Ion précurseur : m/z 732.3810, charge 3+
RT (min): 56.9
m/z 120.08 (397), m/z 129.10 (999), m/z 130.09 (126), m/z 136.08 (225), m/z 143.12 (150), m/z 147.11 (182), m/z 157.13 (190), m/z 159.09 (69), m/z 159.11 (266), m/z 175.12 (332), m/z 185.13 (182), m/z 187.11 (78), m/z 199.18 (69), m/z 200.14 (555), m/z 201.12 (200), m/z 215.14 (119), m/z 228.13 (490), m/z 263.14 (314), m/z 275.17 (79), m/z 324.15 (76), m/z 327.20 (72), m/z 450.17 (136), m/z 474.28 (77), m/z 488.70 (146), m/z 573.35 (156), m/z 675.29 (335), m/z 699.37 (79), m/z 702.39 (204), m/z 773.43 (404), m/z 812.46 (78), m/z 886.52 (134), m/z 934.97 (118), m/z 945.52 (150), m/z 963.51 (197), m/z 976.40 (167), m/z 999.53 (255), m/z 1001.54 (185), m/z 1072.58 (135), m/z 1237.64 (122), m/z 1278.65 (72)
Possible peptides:
1) [Carbamidomethyl]-VAVFEGLNAGDKDFSSIIQK | long shot
Neutral mass: 2194.121 Da
Matched peaks:
imm(F)	120.08
a(1)	129.10
y(1)-NH3	130.09
y(1)	147.11
a(2)	200.14
internal SI	201.12
b(2)	228.13
y(2)	275.17
b(3)	327.20
y(17) 2+	934.97
y(11)	1237.64

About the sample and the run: Digested with trypsin. Instrument: Q Exactive Plus; fragmentation: HCD.